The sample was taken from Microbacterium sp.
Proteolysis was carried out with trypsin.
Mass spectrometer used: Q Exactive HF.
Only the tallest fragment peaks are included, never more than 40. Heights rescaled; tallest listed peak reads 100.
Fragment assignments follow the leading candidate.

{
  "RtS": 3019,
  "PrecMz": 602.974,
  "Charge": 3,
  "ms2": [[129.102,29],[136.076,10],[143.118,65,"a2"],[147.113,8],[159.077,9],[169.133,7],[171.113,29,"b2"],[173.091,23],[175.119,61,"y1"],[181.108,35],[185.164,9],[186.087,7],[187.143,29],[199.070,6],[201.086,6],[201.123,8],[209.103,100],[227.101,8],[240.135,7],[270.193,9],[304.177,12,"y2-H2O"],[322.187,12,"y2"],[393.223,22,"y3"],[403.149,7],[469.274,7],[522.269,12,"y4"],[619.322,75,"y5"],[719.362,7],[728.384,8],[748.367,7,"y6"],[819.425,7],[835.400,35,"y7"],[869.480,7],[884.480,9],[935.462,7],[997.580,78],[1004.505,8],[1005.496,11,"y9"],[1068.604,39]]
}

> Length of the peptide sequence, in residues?
Residue count: 16.

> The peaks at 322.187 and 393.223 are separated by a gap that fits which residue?
Measured gap 71.036 versus residue mass 71.037: a match to alanine (A).

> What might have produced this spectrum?
GLLNEKM[+15.9949]GLSEPEAFR
Match confidence: confident, 99%

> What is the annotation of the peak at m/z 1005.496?
That peak, m/z 1005.496, is y9: the last 9 residues (GLSEPEAFR), charge 1+.

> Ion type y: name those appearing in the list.
y1, y2, y3, y4, y5, y6, y7 and y9.

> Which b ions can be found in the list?
b2.

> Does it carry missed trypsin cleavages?
1, C-terminal to K6.